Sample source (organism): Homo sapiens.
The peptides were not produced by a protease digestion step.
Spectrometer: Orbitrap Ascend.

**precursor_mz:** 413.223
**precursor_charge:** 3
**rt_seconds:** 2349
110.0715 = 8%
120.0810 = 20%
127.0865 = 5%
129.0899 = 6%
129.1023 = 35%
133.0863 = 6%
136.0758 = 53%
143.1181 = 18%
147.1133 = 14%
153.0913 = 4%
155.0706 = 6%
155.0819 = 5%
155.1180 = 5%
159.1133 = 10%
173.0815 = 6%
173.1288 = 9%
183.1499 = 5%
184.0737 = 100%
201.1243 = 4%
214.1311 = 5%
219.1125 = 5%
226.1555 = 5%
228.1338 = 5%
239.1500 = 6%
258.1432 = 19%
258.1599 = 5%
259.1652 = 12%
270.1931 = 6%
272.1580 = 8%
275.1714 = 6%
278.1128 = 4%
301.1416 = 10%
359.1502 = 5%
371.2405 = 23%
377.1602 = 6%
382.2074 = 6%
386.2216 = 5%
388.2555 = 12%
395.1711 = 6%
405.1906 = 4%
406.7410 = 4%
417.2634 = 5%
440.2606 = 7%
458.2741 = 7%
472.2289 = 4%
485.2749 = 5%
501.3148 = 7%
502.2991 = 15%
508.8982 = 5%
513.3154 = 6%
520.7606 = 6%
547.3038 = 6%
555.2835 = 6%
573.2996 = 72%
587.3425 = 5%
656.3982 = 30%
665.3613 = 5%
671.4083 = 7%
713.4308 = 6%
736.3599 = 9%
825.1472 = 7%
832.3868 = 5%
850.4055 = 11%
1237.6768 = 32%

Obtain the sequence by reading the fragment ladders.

The precursor is at m/z 413.223, its charge is 3+, and its neutral mass is 1236.647 Da.

y-ion ladder, read starting at the C-terminus, from H2O plus a proton (19.018):
y1 147.1133: +128.0955 = K
y2 275.1714: +128.0581 = Q
y3 388.2555: +113.0841 = L/I
y4 502.2991: +114.0436 = N
y5 665.3613: +163.0622 = Y
What remains between the final y ion and the whole peptide (MH+)? 572.29 = unidentified residues

The b-ion series, read from the N-terminus, with a start of 1.007 (one proton):
b ion 371.2405: +370.2332 = unidentified residues
b ion 458.2741: +87.0336 = S
b ion 573.2996: +115.0255 = D
b ion 736.3599: +163.0603 = Y
b ion 850.4055: +114.0456 = N
Between the last b ion and the whole peptide (MH+ - H2O): 369.24 = unidentified residues

These singly charged ions give only part of the sequence: <gap 370.2332>SDYNLQK. Each L may be isoleucine.

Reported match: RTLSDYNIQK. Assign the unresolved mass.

370.2332 = RTL (calculated 370.233)
The whole peptide comes to 1236.646 Da, against 1236.647 measured.

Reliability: 0.99
Explained peaks:
| m/z | ion |
|---|---|
| 147.1133 | y1 +K |
| 275.1714 | y2 +Q |
| 388.2555 | y3 +I |
| 502.2991 | y4 +N |
| 665.3613 | y5 +Y |
| 371.2405 | b3 +RTL |
| 458.2741 | b4 +S |
| 573.2996 | b5 +D |
| 736.3599 | b6 +Y |
| 850.4055 | b7 +N |
| 129.1023 | y1-18 |
| 258.1432 | y2-17 |
| 485.2749 | y4-17 |
| 440.2606 | b4-18 |
| 555.2835 | b5-18 |
| 136.0758 | immonium Y |